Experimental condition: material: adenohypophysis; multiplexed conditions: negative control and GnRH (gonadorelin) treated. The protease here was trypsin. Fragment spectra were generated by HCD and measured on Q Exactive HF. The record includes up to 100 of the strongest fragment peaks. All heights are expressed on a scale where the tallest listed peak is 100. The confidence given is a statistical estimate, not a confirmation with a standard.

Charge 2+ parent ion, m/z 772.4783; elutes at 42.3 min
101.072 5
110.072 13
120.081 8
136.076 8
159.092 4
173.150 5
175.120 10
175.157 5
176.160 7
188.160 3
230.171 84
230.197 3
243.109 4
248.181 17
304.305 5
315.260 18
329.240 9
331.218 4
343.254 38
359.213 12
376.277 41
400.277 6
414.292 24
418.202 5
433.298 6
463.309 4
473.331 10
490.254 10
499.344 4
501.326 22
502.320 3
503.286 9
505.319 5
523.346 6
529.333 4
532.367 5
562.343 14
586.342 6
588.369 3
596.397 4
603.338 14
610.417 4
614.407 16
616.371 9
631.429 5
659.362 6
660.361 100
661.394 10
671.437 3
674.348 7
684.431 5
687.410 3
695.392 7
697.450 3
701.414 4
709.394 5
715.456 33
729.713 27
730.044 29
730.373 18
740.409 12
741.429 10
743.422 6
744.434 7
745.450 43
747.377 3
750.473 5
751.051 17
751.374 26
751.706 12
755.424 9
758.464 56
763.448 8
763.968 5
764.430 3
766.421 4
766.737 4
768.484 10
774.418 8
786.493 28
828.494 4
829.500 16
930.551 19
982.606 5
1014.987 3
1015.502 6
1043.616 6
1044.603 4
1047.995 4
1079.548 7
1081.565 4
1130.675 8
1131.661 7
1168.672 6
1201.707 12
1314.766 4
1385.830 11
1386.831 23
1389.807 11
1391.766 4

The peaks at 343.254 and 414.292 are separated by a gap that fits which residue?
Peak-to-peak difference 71.038; matches alanine (A), residue mass 71.037.

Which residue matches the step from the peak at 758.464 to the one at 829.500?
The gap is 71.036, which matches alanine (A), residue mass 71.037.

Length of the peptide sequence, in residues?
The peptide is 11 residues long.

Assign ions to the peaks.
376.28 = y1 +K[+229.1629], 505.32 = y2 +E, 562.34 = y3 +G, 758.46 = y5 +PV, 829.50 = y6 +A, 930.55 = y7 +T, 1043.62 = y8 +L, 1130.68 = y9 +S, 1201.71 = y10 +A, 343.25 = b1 +[+229.1629]-L, 414.29 = b2 +A, 501.33 = b3 +S, 614.41 = b4 +L, 715.46 = b5 +T, 786.49 = b6 +A, 982.61 = b8 +PV, 1168.67 = b10 +GE, 741.43 = y5-NH3, 596.40 = b4-H2O, 697.45 = b5-H2O, 768.48 = b6-H2O, 315.26 = a1, 473.33 = a3, 763.97 = p-NH3^2+, 230.17 = cleaved tag

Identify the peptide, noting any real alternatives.
[+229.1629]-LASLTAPVGEK[+229.1629]
Certainty: 99%
Other candidates: -